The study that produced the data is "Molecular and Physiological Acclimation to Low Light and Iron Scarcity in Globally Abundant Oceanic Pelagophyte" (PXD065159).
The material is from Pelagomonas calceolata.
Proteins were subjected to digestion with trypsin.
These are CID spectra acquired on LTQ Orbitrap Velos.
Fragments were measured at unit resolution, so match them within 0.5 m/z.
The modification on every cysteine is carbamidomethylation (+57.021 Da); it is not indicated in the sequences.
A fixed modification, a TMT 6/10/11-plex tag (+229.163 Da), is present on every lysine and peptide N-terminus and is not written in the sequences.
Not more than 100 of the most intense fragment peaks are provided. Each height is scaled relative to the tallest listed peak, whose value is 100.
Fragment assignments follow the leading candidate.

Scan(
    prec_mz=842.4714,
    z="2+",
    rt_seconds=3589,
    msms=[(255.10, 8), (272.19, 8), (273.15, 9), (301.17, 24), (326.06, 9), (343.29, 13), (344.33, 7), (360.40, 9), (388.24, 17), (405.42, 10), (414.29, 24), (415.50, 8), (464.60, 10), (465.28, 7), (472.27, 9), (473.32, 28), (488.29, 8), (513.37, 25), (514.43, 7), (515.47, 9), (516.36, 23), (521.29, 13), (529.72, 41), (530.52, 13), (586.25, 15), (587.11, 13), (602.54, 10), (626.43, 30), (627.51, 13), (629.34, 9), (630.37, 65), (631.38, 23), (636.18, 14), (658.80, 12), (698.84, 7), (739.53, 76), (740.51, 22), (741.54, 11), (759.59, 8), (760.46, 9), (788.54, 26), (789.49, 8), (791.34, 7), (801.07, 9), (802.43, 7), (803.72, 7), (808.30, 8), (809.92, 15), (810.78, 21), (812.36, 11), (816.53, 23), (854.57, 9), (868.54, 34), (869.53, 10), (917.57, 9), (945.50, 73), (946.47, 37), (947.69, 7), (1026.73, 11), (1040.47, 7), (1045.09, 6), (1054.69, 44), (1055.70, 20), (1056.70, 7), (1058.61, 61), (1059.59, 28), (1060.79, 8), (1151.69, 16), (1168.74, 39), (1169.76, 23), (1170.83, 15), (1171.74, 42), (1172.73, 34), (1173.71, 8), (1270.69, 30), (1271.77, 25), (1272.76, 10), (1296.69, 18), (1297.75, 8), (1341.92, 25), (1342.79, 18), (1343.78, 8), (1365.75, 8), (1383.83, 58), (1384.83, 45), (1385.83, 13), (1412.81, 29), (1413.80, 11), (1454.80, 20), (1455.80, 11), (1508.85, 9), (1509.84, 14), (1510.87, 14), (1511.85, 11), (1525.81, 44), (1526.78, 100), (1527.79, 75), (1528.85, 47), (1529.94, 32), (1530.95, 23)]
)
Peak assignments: y2 +PR = 272.19, y3 +A = 343.29, y4 +A = 414.29, y5 +V = 513.37, y6 +L = 626.43, y7 +L = 739.53, y8 +E = 868.54, y9 +W = 1054.69, y10 +N = 1168.74, y11 +Q = 1296.69, y12 +S = 1383.83, b1 +A = 301.17, b2 +S = 388.24, b3 +Q = 516.36, b4 +N = 630.37, b5 +W = 816.53, b6 +E = 945.50, b7 +L = 1058.61, b8 +L = 1171.74, b9 +V = 1270.69, b10 +A = 1341.92, b11 +A = 1412.81, b12 +P = 1509.84, y10-NH3 = 1151.69, y12-H2O = 1365.75, b7-H2O = 1040.47, a3 = 488.29, a5 = 788.54, y5+i = 514.43, y6+i = 627.51, b4+i = 631.38, y7+i = 740.51, y8+i = 869.53, b6+i = 946.47, y9+i = 1055.70, b7+i = 1059.59, y10+i = 1169.76, b8+i = 1172.73, b9+i = 1271.77, y11+i = 1297.75, b10+i = 1342.79, y12+i = 1384.83, b11+i = 1413.80, b12+i = 1510.87
Interpretation: ASQNWELLVAAPR 0.99
Modifications: only the fixed ones | Error: -1.5 ppm | Organism: Pelagomonas calceolata | Measured neutral mass: 1682.928 Da | Stretches of unproven order: none